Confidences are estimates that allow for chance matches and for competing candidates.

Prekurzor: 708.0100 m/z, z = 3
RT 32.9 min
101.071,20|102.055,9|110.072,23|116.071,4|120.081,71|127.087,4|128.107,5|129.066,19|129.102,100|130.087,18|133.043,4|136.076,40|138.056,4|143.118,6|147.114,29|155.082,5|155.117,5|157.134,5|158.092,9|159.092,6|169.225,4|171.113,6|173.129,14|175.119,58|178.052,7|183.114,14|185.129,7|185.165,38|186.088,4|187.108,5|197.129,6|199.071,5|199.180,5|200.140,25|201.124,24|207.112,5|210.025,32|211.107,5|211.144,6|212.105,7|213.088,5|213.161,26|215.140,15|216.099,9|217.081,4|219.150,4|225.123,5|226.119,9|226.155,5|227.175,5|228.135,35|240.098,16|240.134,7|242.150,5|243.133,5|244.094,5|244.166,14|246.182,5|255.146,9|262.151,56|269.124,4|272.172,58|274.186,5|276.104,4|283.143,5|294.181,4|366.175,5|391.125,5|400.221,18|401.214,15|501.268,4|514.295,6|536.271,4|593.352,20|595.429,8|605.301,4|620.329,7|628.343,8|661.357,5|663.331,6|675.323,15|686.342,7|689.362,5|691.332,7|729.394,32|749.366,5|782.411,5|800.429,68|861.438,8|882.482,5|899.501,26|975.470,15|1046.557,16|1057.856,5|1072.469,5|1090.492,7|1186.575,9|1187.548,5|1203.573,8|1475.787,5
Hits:
- GDKVTNAM(ox)QDFVATNLEPR - 99%
Modified residues: oxidation on M8
Formula: C89H144N26O32S
Calculated monoisotopic mass: 2121.0161 Da
Error: -3.7 ppm
Matched intensity: 33%
From protein: Dynein axonemal heavy chain 1 (DNAH1, Q9P2D7)
Residues: 3633-3651
Organism: Homo sapiens
Observed mass: 2121.008 Da
Order taken from the database: G1-V4, N6-A7, M8-D10
Ions assigned: 101.071 imm. Q; 102.055 imm. E; 120.081 imm. F; 158.092 y1-NH3+; 175.119 y1+; 255.146 y2-NH3+; 272.172 y2+; 283.143 b3-H2O+; 400.221 b4+; 401.214 y3+; 501.268 b5+; 514.295 y4+; 628.343 y5+; 686.342 b7+; 729.394 y6+; 782.411 y7-H2O+; 800.429 y7+; 882.482 y8-NH3+; 899.501 y8+; 1046.557 y9+

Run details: Material from Homo sapiens was analysed. The proteins were cleaved with trypsin. MS2 fragmentation method: HCD.